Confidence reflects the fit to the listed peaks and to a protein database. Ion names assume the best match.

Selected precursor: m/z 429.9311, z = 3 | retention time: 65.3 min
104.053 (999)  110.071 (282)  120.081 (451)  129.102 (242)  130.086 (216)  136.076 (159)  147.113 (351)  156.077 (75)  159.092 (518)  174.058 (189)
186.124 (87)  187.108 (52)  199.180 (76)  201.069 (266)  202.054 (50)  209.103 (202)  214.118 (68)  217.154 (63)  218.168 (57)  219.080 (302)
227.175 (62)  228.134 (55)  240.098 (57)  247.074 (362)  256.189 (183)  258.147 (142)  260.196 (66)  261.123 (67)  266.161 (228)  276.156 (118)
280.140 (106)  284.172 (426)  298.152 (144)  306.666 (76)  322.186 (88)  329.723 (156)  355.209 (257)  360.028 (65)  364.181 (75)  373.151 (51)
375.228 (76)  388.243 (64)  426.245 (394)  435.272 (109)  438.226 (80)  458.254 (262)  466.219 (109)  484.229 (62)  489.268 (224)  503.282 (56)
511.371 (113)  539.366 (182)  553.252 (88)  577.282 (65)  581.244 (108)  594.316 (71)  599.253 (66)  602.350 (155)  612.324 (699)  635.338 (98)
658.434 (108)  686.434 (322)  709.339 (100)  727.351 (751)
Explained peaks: 120.081 [F immonium] | 129.102 [y1-H2O] | 130.086 [y1-NH3] | 147.113 [y1] | 199.180 [a2] | 227.175 [b2] | 258.147 [y2-H2O] | 276.156 [y2] | 489.268 [y4] | 511.371 [a5] | 539.366 [b5] | 602.350 [y5] | 686.434 [b6]
Peptide: LIRGVFINVEK
Confidence: 99%
Other contenders: none close
PTMs: none
Elemental formula: C60H102N16O15
Theoretical neutral mass: 1286.7711 Da
Mass error: +0.3 ppm
Taxon: Mus musculus
Measured neutral mass: 1286.771 Da
Order not fixed by the main ion series: R3-V5, N8-V9

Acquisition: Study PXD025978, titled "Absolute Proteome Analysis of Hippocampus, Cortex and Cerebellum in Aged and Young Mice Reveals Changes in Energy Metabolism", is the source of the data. Species of origin: Mus musculus. Experimental condition: strain: C57BL/10J; extract: SDS lysate, MED FASP LysC and trypsin digest. Enzyme used for proteolysis: trypsin. Acquisition: HCD on Q Exactive HF.